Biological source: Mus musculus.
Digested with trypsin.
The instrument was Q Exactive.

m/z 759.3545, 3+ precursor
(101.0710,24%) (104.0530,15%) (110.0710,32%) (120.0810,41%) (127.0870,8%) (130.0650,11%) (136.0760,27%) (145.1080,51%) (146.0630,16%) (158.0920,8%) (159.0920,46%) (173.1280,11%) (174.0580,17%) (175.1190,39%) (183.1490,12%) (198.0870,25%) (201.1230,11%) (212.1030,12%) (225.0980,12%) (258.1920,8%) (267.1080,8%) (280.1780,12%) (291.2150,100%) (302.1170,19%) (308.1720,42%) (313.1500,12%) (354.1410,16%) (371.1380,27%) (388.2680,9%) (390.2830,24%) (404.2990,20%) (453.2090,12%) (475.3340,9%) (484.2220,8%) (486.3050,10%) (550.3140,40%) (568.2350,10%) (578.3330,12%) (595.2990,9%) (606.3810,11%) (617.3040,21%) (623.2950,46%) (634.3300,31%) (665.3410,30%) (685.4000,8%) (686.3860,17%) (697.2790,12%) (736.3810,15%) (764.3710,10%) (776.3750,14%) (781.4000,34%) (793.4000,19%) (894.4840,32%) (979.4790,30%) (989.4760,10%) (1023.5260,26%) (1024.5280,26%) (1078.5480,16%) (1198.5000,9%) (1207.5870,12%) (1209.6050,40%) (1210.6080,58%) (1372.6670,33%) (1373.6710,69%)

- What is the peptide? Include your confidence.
  1. (+42.01)-MQSIEDVSHEVWQDC(+57.02)VK(+144.10) (0.99)

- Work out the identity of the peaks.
  * 101.0710 = immonium Q
* 104.0530 = immonium M
* 110.0710 = immonium H
* 145.1080 = cleaved tag
* 146.0630 = a1
* 159.0920 = immonium W
* 174.0580 = b1
* 291.2150 = y1
* 302.1170 = b2
* 354.1410 = SHE internal
* 371.1380 = b3-H2O
* 390.2830 = y2
* 453.2090 = VSHE internal
* 484.2220 = b4-H2O
* 550.3140 = y3
* 595.2990 = y8-H2O++
* 665.3410 = y4
* 776.3750 = y5-NH3
* 793.4000 = y5
* 979.4790 = y6
* 1078.5480 = y7
* 1198.5000 = b10
* 1207.5870 = y8